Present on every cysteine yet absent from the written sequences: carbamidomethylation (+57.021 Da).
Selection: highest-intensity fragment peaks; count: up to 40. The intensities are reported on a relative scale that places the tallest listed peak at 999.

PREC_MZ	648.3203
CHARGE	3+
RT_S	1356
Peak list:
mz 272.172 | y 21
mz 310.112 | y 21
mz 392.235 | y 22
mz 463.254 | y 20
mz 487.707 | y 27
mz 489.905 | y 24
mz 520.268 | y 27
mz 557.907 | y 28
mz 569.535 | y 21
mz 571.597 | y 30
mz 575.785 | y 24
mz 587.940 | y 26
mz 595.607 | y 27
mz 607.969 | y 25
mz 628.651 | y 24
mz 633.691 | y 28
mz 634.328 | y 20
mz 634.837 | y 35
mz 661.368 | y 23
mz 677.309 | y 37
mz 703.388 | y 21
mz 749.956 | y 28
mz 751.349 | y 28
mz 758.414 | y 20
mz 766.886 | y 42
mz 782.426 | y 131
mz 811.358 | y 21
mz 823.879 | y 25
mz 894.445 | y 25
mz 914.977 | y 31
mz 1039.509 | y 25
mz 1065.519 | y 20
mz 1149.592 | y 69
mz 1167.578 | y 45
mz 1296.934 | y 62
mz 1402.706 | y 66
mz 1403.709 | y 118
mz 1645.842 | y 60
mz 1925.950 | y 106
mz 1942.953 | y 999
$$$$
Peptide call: [-17.0265]-QWLEHVQQEEQPRPR (0.99)
Modifications: cyclisation to pyroglutamate on the N-terminus
Chemical formula: C85H127N27O26
Matched intensity: 66%
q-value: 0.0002
Measured neutral mass: 1941.939 Da
Fragment matches: 272.172 (y2) | 520.268 (y8²⁺) | 575.785 (y9-NH3²⁺) | 677.309 (b5) | 766.886 (y12²⁺) | 782.426 (y6) | 894.445 (y7-NH3) | 1039.509 (y8) | 1149.592 (y9-H2O) | 1167.578 (y9) | 1403.709 (y11) | 1645.842 (y13) | 1942.953 (p)

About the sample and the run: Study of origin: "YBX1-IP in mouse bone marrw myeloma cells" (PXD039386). Sampled organism(s): Mus musculus. Experimental condition: material: bone marrow myeloma cells; treatment: immunoprecipitation with anti-YBX1 antibody; extract: YBX1 immunoprecipitate, in-gel trypsin digest. The peptides result from digestion with trypsin. Instrument: Q Exactive HF, CID.